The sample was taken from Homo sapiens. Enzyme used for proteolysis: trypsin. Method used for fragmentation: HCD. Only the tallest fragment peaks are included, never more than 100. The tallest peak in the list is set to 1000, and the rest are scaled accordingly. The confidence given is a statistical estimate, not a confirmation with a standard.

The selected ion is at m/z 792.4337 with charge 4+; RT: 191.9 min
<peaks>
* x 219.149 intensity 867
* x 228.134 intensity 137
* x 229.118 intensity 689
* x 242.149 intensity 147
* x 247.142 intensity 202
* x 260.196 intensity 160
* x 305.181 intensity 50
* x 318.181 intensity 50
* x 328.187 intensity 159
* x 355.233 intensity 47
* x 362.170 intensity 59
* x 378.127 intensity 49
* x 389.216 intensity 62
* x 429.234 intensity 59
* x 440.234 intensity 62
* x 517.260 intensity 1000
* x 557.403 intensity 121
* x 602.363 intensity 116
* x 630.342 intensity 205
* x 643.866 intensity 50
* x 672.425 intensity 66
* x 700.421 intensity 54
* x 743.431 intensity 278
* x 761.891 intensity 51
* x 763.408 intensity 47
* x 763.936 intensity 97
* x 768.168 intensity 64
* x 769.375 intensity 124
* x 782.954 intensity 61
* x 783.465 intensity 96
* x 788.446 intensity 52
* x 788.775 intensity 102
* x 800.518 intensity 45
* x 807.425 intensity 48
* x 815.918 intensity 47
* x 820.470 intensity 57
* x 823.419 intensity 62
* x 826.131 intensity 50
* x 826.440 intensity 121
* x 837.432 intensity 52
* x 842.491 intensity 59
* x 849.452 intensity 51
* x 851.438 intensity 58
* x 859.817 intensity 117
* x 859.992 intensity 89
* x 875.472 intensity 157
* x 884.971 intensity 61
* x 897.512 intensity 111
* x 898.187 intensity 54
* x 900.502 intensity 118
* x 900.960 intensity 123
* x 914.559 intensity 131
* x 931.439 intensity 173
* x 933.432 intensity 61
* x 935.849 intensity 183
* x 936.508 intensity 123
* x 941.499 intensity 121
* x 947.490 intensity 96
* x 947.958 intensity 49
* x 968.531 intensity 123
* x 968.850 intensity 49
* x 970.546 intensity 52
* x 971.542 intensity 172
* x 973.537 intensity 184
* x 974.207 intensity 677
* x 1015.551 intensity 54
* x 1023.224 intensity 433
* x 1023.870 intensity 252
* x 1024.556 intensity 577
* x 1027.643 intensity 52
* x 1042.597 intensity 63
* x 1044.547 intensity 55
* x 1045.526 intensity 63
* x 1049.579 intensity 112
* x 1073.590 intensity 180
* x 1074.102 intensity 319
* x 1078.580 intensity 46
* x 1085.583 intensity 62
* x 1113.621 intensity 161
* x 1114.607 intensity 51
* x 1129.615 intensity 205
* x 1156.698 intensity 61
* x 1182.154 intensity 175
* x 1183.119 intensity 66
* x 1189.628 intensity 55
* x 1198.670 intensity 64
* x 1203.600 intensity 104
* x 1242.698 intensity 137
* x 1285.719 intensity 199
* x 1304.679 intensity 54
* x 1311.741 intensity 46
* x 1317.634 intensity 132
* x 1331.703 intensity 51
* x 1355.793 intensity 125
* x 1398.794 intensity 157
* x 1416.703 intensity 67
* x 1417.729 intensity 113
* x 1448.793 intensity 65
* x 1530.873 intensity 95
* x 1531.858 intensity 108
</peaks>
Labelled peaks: 260.196 [y2 +LK]; 557.403 [y5 +LAL]; 672.425 [y6 +D]; 800.518 [y7 +K]; 914.559 [y8 +N]; 1027.643 [y9 +L]; 1156.698 [y10 +E]; 1285.719 [y11 +E]; 1398.794 [y12 +I]; 763.936 [y13^2 +Q]; 820.470 [y14^2 +I]; 1049.579 [y18^2]; 1113.621 [y19^2 +K]; 1182.154 [y20^2 +H]; 788.446 [y20^3]; 826.131 [y21^3 +L]; 859.817 [y22^3 +T]; 897.512 [y23^3 +L]; 935.849 [y24^3 +D]; 974.207 [y25^3 +D]; 1023.224 [y26^3 +F]; 247.142 [b2 +VF]; 362.170 [b3 +D]; 884.971 [b15^2]; 941.499 [b16^2 +I]; 219.149 [a2]; 355.233 [IQI internal]; 378.127 [FDD internal]; 788.775 [y20^3 iso1]
Best candidate: VFDDLTLHKTDLEIQIEELNKDLALLK, 99%
Modified residues: none
Molecular formula: C143H236N34O46
Theoretical neutral mass: 3165.7173 Da
Precursor mass error: -3.7 ppm
Share of listed intensity explained: 35%
Backbone bonds with an ion: 20 of 26
From protein: Keratin, type I cytoskeletal 20 (KRT20, P35900)
Organism: Homo sapiens
Residues whose order the peaks leave open: T10-E13, L23-L25, L26-K27